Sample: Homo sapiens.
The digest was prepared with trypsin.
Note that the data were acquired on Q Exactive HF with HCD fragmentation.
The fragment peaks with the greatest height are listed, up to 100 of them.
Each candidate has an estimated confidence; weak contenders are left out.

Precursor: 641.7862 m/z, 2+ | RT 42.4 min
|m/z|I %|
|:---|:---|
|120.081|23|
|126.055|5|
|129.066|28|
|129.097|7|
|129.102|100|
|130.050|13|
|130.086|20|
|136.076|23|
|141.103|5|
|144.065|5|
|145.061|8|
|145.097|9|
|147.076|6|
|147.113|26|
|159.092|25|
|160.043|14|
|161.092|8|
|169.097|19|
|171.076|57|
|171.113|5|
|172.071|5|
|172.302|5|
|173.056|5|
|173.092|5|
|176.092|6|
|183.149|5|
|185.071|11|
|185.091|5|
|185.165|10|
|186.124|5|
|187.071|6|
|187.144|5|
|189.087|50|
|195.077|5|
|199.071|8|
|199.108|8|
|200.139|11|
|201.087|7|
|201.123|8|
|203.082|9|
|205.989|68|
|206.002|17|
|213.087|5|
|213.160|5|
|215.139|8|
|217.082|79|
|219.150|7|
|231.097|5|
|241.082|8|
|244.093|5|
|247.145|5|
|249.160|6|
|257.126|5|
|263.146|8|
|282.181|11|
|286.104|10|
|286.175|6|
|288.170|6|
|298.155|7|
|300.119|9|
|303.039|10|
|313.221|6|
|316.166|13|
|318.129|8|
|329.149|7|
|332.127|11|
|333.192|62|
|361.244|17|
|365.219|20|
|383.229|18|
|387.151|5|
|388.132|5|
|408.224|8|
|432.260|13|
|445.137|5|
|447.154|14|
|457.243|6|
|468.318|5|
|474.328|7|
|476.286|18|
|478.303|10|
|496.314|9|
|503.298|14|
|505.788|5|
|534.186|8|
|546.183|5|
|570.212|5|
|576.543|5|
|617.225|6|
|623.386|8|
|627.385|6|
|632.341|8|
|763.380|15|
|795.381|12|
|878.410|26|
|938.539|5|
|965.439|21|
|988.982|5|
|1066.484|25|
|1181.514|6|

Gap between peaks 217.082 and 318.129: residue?
Observed 101.047, residue mass 101.048, matched to threonine (T).

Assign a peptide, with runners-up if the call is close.
TDTSDMEAVWK - confident

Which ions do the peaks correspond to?
129.102 is y1-H2O, 130.086 is y1-NH3, 147.113 is y1, 159.092 is imm(W), 189.087 is a2, 199.071 is b2-H2O, 217.082 is b2, 300.119 is b3-H2O, 316.166 is y2-NH3, 318.129 is b3, 332.127 is int MEA, 333.192 is y2, 387.151 is b4-H2O, 432.260 is y3, 447.154 is int DMEA, 503.298 is y4, 632.341 is y5, 763.380 is y6, 878.410 is y7, 965.439 is y8, 1066.484 is y9, 1181.514 is y10

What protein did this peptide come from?
Vesicle-associated membrane protein-associated protein B/C (VAPB, O95292), residues 97 to 107.

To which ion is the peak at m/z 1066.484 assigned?
Assignment for m/z 1066.484: y9, i.e. the last 9 residues (TSDMEAVWK), charge 1+.